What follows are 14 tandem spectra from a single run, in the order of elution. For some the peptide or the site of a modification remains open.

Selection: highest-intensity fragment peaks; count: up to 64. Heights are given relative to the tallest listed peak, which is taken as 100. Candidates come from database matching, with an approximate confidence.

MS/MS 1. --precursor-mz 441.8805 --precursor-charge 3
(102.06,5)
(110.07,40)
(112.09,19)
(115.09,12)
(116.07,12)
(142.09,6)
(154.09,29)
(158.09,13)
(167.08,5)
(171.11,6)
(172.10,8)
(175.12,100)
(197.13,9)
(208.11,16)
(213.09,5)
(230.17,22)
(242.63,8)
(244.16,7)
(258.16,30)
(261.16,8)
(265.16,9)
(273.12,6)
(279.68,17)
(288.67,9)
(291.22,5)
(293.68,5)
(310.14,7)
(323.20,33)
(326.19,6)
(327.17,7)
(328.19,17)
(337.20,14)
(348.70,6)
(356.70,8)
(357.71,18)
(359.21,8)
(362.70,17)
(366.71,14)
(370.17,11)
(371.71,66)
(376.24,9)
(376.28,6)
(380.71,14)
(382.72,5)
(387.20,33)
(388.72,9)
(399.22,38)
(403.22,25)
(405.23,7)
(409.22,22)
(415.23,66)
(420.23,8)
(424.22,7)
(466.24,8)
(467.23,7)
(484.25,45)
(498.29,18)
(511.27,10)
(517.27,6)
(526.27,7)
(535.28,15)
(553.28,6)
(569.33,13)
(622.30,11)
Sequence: (tmt)-ERASS(ph)PPDR - probable; else (tmt)-ERAS(ph)SPPDR - outside chance
Formula: C48[13C]4H88N16[15N]O21P
Theoretical neutral mass: 1322.6183 Da
Matched intensity: 48%
Bond coverage: 7 of 8
Explained peaks, assuming the first: 175.12 (y1), 371.71 (b5-H3PO4^2+), 484.25 (y4), 387.20 (y3), 258.16 (b2^2+), 409.22 (prec-H3PO4^3+), 230.17 (cleaved tag), 112.09 (R-NH3 immonium), 498.29 (b2-NH3), 328.19 (b4-H2O^2+), 337.20 (b4^2+), 158.09 (y1-NH3), 569.33 (b3-NH3), 370.17 (y3-NH3), 466.24 (y4-H2O), 359.21 (b1), 420.23 (b6-H3PO4^2+), 242.63 (y4^2+), 467.23 (y4-NH3), 310.14 (int(PPD)), 526.27 (b8-H3PO4^2+), 273.12 (y2-NH3), 553.28 (y5-H3PO4), 293.68 (b3^2+), 102.06 (E immonium), 213.09 (int(PD))

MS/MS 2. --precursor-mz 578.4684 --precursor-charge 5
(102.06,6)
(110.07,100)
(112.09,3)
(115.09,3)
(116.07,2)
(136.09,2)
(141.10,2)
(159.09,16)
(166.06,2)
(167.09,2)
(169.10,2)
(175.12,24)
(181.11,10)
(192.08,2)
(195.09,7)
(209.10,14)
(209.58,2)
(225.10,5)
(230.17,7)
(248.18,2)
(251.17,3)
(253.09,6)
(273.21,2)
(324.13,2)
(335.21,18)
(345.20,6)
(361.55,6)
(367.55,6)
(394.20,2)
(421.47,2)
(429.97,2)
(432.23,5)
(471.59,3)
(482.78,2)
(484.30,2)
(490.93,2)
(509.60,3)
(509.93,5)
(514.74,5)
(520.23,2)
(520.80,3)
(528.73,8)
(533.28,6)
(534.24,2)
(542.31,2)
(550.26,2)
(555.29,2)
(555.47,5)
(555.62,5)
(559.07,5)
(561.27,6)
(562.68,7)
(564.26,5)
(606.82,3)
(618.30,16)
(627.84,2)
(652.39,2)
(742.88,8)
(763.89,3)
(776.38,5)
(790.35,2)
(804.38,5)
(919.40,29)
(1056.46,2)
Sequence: (tmt)-DSEGWDHAHGGGTGDTSRS(ph)PAGLRR - favoured; else (tmt)-DSEGWDHAHGGGTGDTS(ph)RSPAGLRR - outside chance; else (tmt)-DSEGWDHAHGGGTGDT(ph)SRSPAGLRR - outside chance
Explained peaks, assuming the first: 110.07 (H immonium), 919.40 (b6), 175.12 (y1), 335.21 (y6^2+), 618.30 (b4), 159.09 (W immonium), 209.10 (int(HA)), 181.11 (int(HA-CO)), 528.73 (b7^2+), 195.09 (int(HG)), 230.17 (cleaved tag), 561.27 (b3), 533.28 (a3), 102.06 (E immonium), 253.09 (int(DH)), 345.20 (b1), 564.26 (b8^2+), 776.38 (a5), 432.23 (b2), 804.38 (b5), 225.10 (int(DH-CO)), 112.09 (R-NH3 immonium), 763.89 (y16-H3PO4^2+), 251.17 (y4^2+), 652.39 (y6-NH3), 627.84 (y12-H3PO4^2+), 167.09 (int(HG-CO)), 1056.46 (b7), 169.10 (int(PA)), 324.13 (int(DHA)), 484.30 (y4-NH3), 394.20 (y10^3+), 141.10 (int(PA-CO))

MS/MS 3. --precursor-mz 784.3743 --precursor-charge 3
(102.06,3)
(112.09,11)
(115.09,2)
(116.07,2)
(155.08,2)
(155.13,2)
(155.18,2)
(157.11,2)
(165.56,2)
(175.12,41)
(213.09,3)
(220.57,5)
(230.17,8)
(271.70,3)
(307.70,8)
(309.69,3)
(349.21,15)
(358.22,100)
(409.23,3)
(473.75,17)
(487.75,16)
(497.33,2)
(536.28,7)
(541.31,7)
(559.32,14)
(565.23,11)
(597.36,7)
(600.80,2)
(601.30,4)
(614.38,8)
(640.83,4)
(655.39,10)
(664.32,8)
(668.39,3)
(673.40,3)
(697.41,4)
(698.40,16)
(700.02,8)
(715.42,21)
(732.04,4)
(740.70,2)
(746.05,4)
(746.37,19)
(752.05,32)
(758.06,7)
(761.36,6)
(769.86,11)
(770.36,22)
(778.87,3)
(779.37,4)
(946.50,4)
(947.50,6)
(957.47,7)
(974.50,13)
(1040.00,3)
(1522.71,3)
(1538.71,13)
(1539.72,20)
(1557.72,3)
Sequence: (tmt)-LRDAC(cam)EPES(ph)GPDPSTVRR - probable
Formula: C90[13C]4H157N29[15N]O36PS
Theoretical neutral mass: 2350.0940 Da
Matched intensity: 62%
Bond coverage: 7 of 17
Explained peaks: 358.22 (y6^2+), 175.12 (y1), 715.42 (y6), 1539.72 (b12-H3PO4 M+1), 487.75 (b6^2+), 698.40 (y6-NH3), 349.21 (y6-H2O^2+), 1538.71 (b12-H3PO4), 974.50 (b6), 769.86 (b12-H3PO4^2+), 112.09 (R-NH3 immonium), 614.38 (b3), 307.70 (b3^2+), 230.17 (cleaved tag), 541.31 (int(PSTVR)), 957.47 (b6-NH3), 536.28 (b7^2+), 597.36 (b3-NH3), 946.50 (a6), 697.41 (y6-H2O), 668.39 (b4-NH3), 309.69 (y5^2+), 1040.00 (b17-H3PO4^2+), 102.06 (E immonium), 213.09 (int(PD)), 600.80 (b8^2+), 155.08 (int(GP)), 157.11 (y1-H2O)

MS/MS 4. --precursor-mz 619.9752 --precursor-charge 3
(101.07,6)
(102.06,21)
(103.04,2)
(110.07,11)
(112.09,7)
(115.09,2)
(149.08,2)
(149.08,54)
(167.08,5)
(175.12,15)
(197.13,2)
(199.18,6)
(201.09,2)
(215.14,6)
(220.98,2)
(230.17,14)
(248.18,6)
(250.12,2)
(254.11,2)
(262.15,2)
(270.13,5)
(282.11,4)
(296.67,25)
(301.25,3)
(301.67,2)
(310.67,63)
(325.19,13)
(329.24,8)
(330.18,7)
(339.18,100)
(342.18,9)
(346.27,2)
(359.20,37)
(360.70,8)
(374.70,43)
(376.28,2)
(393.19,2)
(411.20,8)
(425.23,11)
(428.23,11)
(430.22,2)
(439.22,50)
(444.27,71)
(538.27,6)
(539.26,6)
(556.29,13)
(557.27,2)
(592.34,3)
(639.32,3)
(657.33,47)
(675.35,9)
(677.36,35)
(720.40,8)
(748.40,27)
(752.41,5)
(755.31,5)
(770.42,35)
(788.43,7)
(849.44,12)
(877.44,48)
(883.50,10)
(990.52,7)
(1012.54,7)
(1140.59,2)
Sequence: (tmt)-DVWDT(ph)VGVGDEK(tmt) - uncertain; else (tmt)-SARGC(cam)RPGRSMT(ph)GR - outside chance
Explained peaks, assuming the first: 339.18 (y4^2+), 444.27 (b2), 310.67 (y3^2+), 677.36 (y4), 330.18 (y4-H2O^2+), 376.28 (y1), 301.67 (y3-H2O^2+), 1140.59 (b9-H3PO4), 557.27 (y8^2+)

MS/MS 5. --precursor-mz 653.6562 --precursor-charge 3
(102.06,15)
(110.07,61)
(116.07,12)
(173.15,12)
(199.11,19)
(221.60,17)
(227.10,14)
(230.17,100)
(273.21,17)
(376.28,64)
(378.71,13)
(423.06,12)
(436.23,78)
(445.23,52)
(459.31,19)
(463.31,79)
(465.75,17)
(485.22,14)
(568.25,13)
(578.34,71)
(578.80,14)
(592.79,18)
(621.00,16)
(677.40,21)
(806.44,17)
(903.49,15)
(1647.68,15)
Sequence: (tmt)-RAST(ph)EDSPEVDSK(tmt) - uncertain; else (tmt)-RAS(ph)TEDSPEVDSK(tmt) - uncertain
Explained peaks, assuming the first: 230.17 (cleaved tag), 463.31 (y2), 436.23 (b6-H3PO4^2+), 578.34 (y3), 376.28 (y1), 677.40 (y4), 199.11 (int(PE-CO)), 592.79 (b9-H3PO4^2+), 806.44 (y5), 621.00 (prec-H3PO4^3+), 903.49 (y6), 102.06 (E immonium), 227.10 (int(PE)), 485.22 (b6^2+), 378.71 (b5-H3PO4^2+), 568.25 (b8-H2O^2+)

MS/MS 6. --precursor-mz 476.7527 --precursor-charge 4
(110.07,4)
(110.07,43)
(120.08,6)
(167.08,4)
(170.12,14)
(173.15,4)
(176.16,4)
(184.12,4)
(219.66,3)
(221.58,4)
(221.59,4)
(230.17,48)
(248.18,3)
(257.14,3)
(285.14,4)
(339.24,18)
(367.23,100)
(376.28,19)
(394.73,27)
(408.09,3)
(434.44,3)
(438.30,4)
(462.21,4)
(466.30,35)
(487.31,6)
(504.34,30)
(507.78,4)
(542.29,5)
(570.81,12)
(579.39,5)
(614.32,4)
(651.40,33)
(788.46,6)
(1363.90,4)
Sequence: (tmt)-HVLSGS(ph)PEHFQK(tmt) - secure
Formula: C77[13C]8H133N20[15N]2O25P
Theoretical neutral mass: 1902.9759 Da
Matched intensity: 88%
Bond coverage: 8 of 11
Explained peaks: 367.23 (b1), 230.17 (cleaved tag), 110.07 (H immonium), 466.30 (b2), 651.40 (y3), 504.34 (y2), 394.73 (y4^2+), 376.28 (y1), 339.24 (a1), 570.81 (y8-H3PO4^2+), 487.31 (y2-NH3), 120.08 (F immonium), 788.46 (y4), 542.29 (y7-H3PO4^2+), 579.39 (b3), 507.78 (y6^2+), 184.12 (b1^2+), 285.14 (int(HF)), 614.32 (y9-H3PO4^2+), 438.30 (a2), 257.14 (int(HF-CO))

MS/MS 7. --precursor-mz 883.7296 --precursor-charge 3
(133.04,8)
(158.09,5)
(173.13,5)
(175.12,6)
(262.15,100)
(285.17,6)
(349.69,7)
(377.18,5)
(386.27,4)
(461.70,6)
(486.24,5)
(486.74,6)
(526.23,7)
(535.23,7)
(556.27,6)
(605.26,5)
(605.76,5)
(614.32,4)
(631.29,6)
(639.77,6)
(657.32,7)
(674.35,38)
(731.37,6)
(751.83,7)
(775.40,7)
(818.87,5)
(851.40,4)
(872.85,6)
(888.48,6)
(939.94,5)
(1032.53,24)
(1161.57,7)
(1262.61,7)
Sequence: (tmt)-RNS(ph)EGSEASC(cam)TEGSLTPSLDSR - secure
Formula: C98[13C]4H171N31[15N]O46PS
Theoretical neutral mass: 2648.1588 Da
Matched intensity: 84%
Bond coverage: 11 of 21
Explained peaks: 262.15 (y2), 674.35 (y6), 1032.53 (y10), 133.04 (C(cam) immonium), 1161.57 (y11), 1262.61 (y12), 349.69 (b4-H3PO4^2+), 535.23 (b7^2+), 657.32 (y6-NH3), 526.23 (b7-H2O^2+), 775.40 (y7), 285.17 (b3-H3PO4^2+), 486.74 (b7-H3PO4^2+ M+1), 175.12 (y1), 461.70 (b6-H2O^2+), 872.85 (b14-NH3^2+), 888.48 (y8), 486.24 (b7-H3PO4^2+), 605.76 (b9-NH3^2+), 158.09 (y1-NH3), 605.26 (b9-H2O^2+), 377.18 (y3), 386.27 (b1)

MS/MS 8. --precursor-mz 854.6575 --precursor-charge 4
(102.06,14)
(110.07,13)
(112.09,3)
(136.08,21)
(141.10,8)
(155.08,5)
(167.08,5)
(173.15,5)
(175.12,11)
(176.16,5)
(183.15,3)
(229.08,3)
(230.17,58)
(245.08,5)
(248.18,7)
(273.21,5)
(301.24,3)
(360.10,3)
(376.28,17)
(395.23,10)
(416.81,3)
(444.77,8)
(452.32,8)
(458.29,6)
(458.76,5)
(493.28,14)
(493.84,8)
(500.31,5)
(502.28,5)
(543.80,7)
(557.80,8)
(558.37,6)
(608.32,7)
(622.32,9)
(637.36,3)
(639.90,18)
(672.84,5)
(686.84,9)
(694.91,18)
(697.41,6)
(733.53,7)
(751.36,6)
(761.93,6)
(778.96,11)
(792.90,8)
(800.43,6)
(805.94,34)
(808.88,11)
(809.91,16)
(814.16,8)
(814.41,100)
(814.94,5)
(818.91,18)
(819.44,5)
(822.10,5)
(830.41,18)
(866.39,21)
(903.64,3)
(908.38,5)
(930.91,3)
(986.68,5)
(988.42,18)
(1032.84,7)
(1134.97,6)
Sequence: (tmt)-NRPGYVS(ph)EEEEDDEDYEM(ox)AVK(tmt)K(tmt) - secure
Formula: C134[13C]12H227N31[15N]3O55PS
Theoretical neutral mass: 3414.5783 Da
Matched intensity: 37%
Bond coverage: 6 of 21
Explained peaks: 230.17 (cleaved tag), 866.39 (b13-H3PO4^2+), 136.08 (Y immonium), 988.42 (b15-H3PO4^2+), 376.28 (y1), 102.06 (E immonium), 493.28 (b7-H3PO4^2+), 808.88 (b12-H3PO4^2+), 622.32 (b9-H3PO4^2+), 686.84 (b10-H3PO4^2+), 557.80 (b8-H3PO4^2+), 452.32 (y4^2+), 733.53 (y2), 751.36 (b11-H3PO4^2+), 800.43 (b5-NH3), 500.31 (b2), 986.68 (y5-CH4SO), 458.76 (b6^2+), 637.36 (b4-NH3), 903.64 (y4), 112.09 (R-NH3 immonium), 416.81 (y3^2+), 930.91 (b14-H3PO4^2+), 360.10 (int(EDD))

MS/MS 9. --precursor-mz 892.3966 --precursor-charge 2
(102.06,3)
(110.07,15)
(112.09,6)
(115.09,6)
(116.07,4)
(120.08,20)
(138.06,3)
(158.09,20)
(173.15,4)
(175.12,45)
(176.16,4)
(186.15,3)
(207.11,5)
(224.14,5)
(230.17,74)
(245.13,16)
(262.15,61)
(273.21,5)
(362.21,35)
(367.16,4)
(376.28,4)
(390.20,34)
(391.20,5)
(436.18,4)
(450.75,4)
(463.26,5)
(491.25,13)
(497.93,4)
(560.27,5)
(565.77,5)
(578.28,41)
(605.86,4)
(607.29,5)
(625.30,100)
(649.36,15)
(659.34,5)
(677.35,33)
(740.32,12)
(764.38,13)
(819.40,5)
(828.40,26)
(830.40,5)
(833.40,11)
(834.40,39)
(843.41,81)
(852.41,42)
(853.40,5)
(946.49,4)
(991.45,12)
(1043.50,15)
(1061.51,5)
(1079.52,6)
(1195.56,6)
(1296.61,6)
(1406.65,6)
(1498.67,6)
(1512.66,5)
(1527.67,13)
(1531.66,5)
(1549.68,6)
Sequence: (tmt)-C(cam)TSVSS(ph)LDSFESR - secure
Formula: C67[13C]4H116N18[15N]O30PS
Theoretical neutral mass: 1782.7698 Da
Matched intensity: 71%
Bond coverage: 11 of 12
Explained peaks: 625.30 (y5), 843.41 (prec-H3PO4^2+), 230.17 (cleaved tag), 262.15 (y2), 175.12 (y1), 578.28 (b3), 362.21 (a1), 390.20 (b1), 677.35 (b4), 158.09 (y1-NH3), 120.08 (F immonium), 245.13 (y2-NH3), 649.36 (a4), 491.25 (b2), 764.38 (b5), 740.32 (y6), 833.40 (b6-H3PO4), 112.09 (R-NH3 immonium), 1195.56 (y11-H3PO4), 1296.61 (y12-H3PO4), 853.40 (y7), 391.20 (y3), 607.29 (y5-H2O), 463.26 (a2), 560.27 (b3-H2O), 1061.51 (b8-H3PO4), 659.34 (b4-H2O), 946.49 (b7-H3PO4), 102.06 (E immonium)

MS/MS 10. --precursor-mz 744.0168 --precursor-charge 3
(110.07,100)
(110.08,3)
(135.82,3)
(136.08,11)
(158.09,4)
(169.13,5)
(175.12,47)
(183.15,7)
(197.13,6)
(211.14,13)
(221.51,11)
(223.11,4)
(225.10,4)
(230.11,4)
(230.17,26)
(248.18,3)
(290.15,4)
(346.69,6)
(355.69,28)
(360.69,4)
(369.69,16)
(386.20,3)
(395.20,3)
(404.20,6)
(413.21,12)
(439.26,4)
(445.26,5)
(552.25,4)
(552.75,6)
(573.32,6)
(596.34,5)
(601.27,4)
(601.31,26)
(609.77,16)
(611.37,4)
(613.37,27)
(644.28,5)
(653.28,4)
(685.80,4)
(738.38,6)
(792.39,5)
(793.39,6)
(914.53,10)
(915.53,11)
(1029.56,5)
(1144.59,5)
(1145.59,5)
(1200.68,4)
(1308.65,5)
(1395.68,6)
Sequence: (tmt)-SQSS(ph)HSYDDSTLPLIDR - uncertain; else (tmt)-SQS(ph)SHSYDDSTLPLIDR - uncertain
Explained peaks, assuming the first: 110.07 (H immonium), 175.12 (y1), 613.37 (y5), 230.17 (cleaved tag), 601.31 (b4-H3PO4), 369.69 (b5-H3PO4^2+), 609.77 (b9-H3PO4^2+), 211.14 (int(LP)), 413.21 (b6-H3PO4^2+), 136.08 (Y immonium), 915.53 (y8 M+1), 914.53 (y8), 183.15 (int(LP-CO)), 738.38 (b5-H3PO4), 1145.59 (y10 M+1), 445.26 (b2), 1144.59 (y10), 1029.56 (y9), 596.34 (y5-NH3), 290.15 (y2), 653.28 (b10-H3PO4^2+), 439.26 (int(PLID)), 552.25 (b8-H3PO4^2+), 225.10 (int(HS)), 158.09 (y1-NH3), 386.20 (y3-NH3)

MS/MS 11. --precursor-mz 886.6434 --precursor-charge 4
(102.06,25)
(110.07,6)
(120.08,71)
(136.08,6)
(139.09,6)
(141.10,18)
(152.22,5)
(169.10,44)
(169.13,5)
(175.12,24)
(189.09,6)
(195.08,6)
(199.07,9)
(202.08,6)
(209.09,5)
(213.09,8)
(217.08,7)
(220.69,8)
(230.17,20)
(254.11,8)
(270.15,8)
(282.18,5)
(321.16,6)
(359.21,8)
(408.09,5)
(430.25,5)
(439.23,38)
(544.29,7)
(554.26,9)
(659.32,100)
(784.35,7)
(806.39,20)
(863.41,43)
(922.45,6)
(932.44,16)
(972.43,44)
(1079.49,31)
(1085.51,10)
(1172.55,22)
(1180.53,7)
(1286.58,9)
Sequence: (tmt)-EAGGDFGSETPALSSSGDS(ph)PVNSLSTTEDTYR - uncertain; else (tmt)-EAGGDFGSETPALS(ph)SSGDSPVNSLSTTEDTYR - outside chance; else (tmt)-EAGGDFGSETPALSS(ph)SGDSPVNSLSTTEDTYR - outside chance; else (tmt)-EAGGDFGSETPALSSS(ph)GDSPVNSLSTTEDTYR - outside chance
Explained peaks, assuming the first: 659.32 (b5), 120.08 (F immonium), 972.43 (y8), 169.10 (int(PA)), 863.41 (b7), 439.23 (y3), 1079.49 (b9), 102.06 (E immonium), 175.12 (y1), 1172.55 (y10), 806.39 (b6), 230.17 (cleaved tag), 141.10 (int(PA-CO)), 932.44 (b8-H2O), 1085.51 (y9), 199.07 (int(SE-H2O)), 1286.58 (y11), 554.26 (y4), 270.15 (int(TPA)), 359.21 (b1), 784.35 (y6), 1180.53 (b10), 217.08 (int(SE)), 544.29 (b4), 136.08 (Y immonium), 189.09 (int(ST)), 202.08 (int(NS)), 321.16 (y2-NH3), 282.18 (int(PAL)), 430.25 (b2)

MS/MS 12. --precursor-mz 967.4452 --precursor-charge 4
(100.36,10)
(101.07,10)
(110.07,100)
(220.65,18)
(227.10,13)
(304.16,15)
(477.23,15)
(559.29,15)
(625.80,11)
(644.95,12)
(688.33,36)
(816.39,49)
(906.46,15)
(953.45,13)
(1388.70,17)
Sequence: (tmt)-EAEEQHPEAVNWEDRPST(ph)PTILGYEVM(ox)EER - outside chance; else (tmt)-EAEEQHPEAVNWEDRPSTPTILGY(ph)EVM(ox)EER - outside chance; else (tmt)-EAEEQHPEAVNWEDRPS(ph)TPTILGYEVM(ox)EER - outside chance; else (tmt)-EAEEQHPEAVNWEDRPSTPT(ph)ILGYEVM(ox)EER - outside chance
Explained peaks, assuming the first: 110.07 (H immonium), 816.39 (b5), 688.33 (b4), 1388.70 (y12-CH4SO), 477.23 (b6^2+), 304.16 (y2), 559.29 (b3), 227.10 (int(PE)), 953.45 (b6), 625.80 (b9^2+), 101.07 (Q immonium)

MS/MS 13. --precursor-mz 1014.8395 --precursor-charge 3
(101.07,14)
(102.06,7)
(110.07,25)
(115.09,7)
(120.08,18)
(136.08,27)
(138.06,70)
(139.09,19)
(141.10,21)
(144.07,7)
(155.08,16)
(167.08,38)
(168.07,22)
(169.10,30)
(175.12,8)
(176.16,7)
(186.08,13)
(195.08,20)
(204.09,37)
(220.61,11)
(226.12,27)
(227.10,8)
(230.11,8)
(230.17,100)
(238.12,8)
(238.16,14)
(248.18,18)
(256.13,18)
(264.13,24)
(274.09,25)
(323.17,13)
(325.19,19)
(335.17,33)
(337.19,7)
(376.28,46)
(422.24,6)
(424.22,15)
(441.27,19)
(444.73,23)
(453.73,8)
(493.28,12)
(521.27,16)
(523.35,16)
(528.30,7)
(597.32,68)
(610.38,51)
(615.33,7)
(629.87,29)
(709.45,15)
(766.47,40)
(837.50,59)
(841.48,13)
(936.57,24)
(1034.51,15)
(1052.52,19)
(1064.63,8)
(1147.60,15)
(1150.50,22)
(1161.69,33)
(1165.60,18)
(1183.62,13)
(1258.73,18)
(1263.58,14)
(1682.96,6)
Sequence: (tmt)-GPGSSPET(ph)AGIPASVS(ph)PPQVAGVSFK(tmt) - uncertain; else (tmt)-GPGSS(ph)PETAGIPASVS(ph)PPQVAGVSFK(tmt) - outside chance; else (tmt)-GPGSSPET(ph)AGIPAS(ph)VSPPQVAGVSFK(tmt) - outside chance; else (tmt)-GPGSS(ph)PETAGIPAS(ph)VSPPQVAGVSFK(tmt) - outside chance
Explained peaks, assuming the first: 230.17 (cleaved tag), 597.32 (b5-H2O), 837.50 (y6), 610.38 (y3), 376.28 (y1), 766.47 (y5), 1161.69 (y9), 629.87 (y10^2+), 936.57 (y7), 1150.50 (b10), 1052.52 (b10-H3PO4), 441.27 (b3), 325.19 (int(PQV)), 120.08 (F immonium), 1165.60 (b11-H3PO4), 1258.73 (y10), 256.13 (int(PAS)), 523.35 (y2), 709.45 (y4), 101.07 (Q immonium), 1263.58 (b11), 323.17 (int(PPQ)), 841.48 (y15-H3PO4^2+), 493.28 (int(PPQVA)), 1064.63 (y8), 238.12 (int(PAS-H2O)), 102.06 (E immonium), 615.33 (b5), 528.30 (b4), 422.24 (int(PPQV))

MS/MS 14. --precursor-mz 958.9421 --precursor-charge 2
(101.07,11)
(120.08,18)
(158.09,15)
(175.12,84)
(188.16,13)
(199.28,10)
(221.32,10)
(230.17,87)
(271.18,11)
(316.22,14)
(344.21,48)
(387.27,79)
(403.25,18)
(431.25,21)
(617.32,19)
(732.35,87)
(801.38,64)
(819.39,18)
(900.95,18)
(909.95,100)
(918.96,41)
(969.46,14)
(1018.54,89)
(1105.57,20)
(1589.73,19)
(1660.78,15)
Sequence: (tmt)-NSWDS(ph)PAFSNDVIR - secure
Formula: C78[13C]4H123N21[15N]O29P
Theoretical neutral mass: 1915.8668 Da
Matched intensity: 81%
Bond coverage: 7 of 13
Explained peaks: 909.95 (prec-H3PO4^2+), 1018.54 (y9), 230.17 (cleaved tag), 732.35 (b4), 175.12 (y1), 387.27 (y3), 801.38 (b5-H3PO4), 344.21 (b1), 431.25 (b2), 617.32 (b3), 120.08 (F immonium), 403.25 (a2), 158.09 (y1-NH3), 969.46 (b7-H3PO4), 316.22 (a1), 271.18 (y2-NH3)

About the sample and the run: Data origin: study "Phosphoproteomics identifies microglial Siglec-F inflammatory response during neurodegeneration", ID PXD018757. The sample was taken from Mus musculus. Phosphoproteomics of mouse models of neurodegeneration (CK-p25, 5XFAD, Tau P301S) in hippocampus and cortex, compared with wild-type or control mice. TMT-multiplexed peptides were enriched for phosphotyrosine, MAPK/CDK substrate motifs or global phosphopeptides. The sample: method: TMT labelled, phosphopeptide enrichment, LC-MS/MS. Enzyme used for proteolysis: trypsin. Spectra were acquired by HCD fragmentation.